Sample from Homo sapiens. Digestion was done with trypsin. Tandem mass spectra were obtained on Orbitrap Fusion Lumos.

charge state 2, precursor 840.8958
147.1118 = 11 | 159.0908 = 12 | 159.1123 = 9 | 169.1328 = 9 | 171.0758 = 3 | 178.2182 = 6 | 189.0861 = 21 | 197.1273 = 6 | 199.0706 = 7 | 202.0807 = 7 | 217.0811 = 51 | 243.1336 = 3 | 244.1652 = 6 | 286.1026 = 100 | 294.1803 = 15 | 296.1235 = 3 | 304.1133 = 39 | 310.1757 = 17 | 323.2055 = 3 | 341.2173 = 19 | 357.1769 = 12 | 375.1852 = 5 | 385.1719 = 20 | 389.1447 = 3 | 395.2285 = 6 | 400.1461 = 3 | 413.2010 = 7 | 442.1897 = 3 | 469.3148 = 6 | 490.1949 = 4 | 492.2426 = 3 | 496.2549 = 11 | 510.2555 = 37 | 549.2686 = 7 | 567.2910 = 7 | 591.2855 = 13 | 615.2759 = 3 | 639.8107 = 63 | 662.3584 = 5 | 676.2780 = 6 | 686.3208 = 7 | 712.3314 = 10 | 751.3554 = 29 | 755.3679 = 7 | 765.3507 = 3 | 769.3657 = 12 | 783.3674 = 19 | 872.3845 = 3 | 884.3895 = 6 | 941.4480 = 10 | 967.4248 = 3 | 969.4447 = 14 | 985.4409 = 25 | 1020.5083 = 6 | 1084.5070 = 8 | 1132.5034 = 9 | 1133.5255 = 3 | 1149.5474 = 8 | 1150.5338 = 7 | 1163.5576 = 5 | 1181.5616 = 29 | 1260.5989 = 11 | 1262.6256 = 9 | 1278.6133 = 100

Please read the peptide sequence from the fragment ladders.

The precursor has m/z 840.8958 and charge 2+, which gives a neutral mass of 1679.777 Da.

y series, C-terminal residue first, counted from water plus a proton (19.018):
y1 147.1118: +128.0940 = K
y2 310.1757: +163.0639 = Y
y3 496.2549: +186.0792 = W
y4 567.2910: +71.0361 = A
y? 769.3657: +202.0747 = a gap that fits A + M, or D + S (order open)
y? 884.3895: +115.0238 = D
y? 985.4409: +101.0514 = T
y? 1084.5070: +99.0661 = V
y? 1181.5616: +97.0546 = P
y? 1278.6133: +97.0517 = P
Delta (MH+ - last y): 402.17 = a gap, not read here

b series, N-terminal end first, starting from the mass of a proton (1.007):
b2 217.0811: +216.0738 = a gap that fits D + T, or E + S (order open)
b3 304.1133: +87.0322 = S

The complement of y 1278.6133 lies 99.07 from b 304.1133: V

From these steps alone: [gap 216.0738]SVPPVTD[gap 202.0747]AWYK.

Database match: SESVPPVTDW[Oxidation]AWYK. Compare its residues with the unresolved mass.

216.0738 = SE (calculated 216.075)
202.0747 = W[Oxidation] (calculated 202.074)
The peptide's calculated mass is 1679.783 Da.

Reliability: probable, 90%
Annotation:
y1	147.1118
immonium W	159.0908
int. VP-CO	169.1328
a2	189.0861
int. VP	197.1273
b2-H2O	199.0706
b2	217.0811
b3-H2O	286.1026
int. VPP	294.1803
b3	304.1133
y2	310.1757
b4-H2O	385.1719
int. DW[Oxidation]A	389.1447
int. PPVT	395.2285
int. ESVP	413.2010
int. TDW[Oxidation]A	490.1949
y3	496.2549
int. PPVTD	510.2555
y4	567.2910
y9^2	591.2855
int. PVTDW[Oxidation]	615.2759
y10^2	639.8107
int. PPVTDW[Oxidation]	712.3314
y5	769.3657
y6	884.3895
y7-H2O	967.4248
y7	985.4409
y8	1084.5070
y9-H2O	1163.5576
y9	1181.5616
y10-H2O	1260.5989
y10	1278.6133